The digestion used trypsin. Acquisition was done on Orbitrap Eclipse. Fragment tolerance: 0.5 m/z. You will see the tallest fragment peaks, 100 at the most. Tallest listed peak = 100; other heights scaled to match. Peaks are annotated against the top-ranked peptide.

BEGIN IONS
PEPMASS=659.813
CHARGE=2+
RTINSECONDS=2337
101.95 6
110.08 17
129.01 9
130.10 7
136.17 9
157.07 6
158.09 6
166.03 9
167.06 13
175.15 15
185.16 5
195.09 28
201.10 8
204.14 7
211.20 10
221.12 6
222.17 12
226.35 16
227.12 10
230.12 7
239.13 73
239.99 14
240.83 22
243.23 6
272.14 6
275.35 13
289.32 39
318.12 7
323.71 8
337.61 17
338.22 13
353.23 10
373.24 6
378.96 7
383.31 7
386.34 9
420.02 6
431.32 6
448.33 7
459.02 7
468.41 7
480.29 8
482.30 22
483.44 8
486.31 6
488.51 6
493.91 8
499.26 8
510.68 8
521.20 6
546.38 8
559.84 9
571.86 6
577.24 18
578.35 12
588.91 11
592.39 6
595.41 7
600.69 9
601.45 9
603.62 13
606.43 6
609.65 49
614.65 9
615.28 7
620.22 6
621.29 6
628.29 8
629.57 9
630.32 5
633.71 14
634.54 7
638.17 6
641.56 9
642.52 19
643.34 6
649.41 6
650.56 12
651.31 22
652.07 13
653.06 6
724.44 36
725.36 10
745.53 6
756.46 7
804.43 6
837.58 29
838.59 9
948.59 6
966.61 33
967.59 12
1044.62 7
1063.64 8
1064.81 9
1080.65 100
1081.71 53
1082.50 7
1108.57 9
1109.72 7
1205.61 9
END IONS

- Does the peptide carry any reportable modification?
  Yes, this peptide carries carbamidomethylation on C8.

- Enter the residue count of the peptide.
  Residue count: 10.

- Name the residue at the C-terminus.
  Arginine, i.e. R.

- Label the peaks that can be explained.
  1080.65 -> y_8, 239.13 -> b_2, 1081.71 -> y_8 M+1, 609.65 -> y_9²⁺, 724.44 -> y_5, 966.61 -> y_7, 837.58 -> y_6, 482.30 -> b_4, 577.24 -> y_4, 110.08 -> immonium H, 175.15 -> y_1, 967.59 -> y_7 M+1, 211.20 -> a_2, 353.23 -> b_3, 725.36 -> y_5 M+1, 838.59 -> y_6 M+1, 1063.64 -> y_8-NH3, 483.44 -> b_4 M+1, 595.41 -> b_5, 448.33 -> y_3, 948.59 -> y_7-H2O, 431.32 -> y_3-NH3, 158.09 -> y_1-NH3, 221.12 -> b_2-H2O

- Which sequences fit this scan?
  1) THNEIFEC[Carbamidomethyl]LR	99%

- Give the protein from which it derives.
  Acyltransferase domain-containing protein (TGME49_240860, A0A125YWP9), residues 248 to 257.

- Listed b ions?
  b2, b3, b4 and b5.